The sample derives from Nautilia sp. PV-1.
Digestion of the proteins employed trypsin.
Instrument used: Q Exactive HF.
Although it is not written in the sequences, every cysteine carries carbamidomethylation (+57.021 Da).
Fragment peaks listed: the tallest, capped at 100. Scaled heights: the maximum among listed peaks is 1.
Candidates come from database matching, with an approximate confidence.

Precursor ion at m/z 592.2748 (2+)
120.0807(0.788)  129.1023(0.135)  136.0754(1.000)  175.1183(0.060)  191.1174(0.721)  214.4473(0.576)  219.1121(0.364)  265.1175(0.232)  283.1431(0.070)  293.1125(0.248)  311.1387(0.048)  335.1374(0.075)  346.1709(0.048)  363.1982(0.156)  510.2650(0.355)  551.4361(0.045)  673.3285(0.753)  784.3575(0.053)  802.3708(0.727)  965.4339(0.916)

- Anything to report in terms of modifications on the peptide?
  Modifications to report: none.

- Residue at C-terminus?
  Arginine, i.e. R.

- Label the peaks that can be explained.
  136.0754: imm Y, 965.4339: y7, 120.0807: imm F, 673.3285: y5, 802.3708: y6, 191.1174: a2, 219.1121: b2, 510.2650: y4, 293.1125: internal YE, 265.1175: internal YE-CO, 363.1982: y3, 283.1431: internal FY-CO, 175.1183: y1, 784.3575: y6-H2O, 346.1709: y3-NH3, 311.1387: internal FY

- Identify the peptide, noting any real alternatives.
    AFYEYFSTR (very strong, 99%)

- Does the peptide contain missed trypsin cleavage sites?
  There are none.

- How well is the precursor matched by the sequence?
  Referenced to the computed m/z of 592.2746, the error is +0.4 ppm.

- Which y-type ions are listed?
  y1, y3, y4, y5, y6 and y7.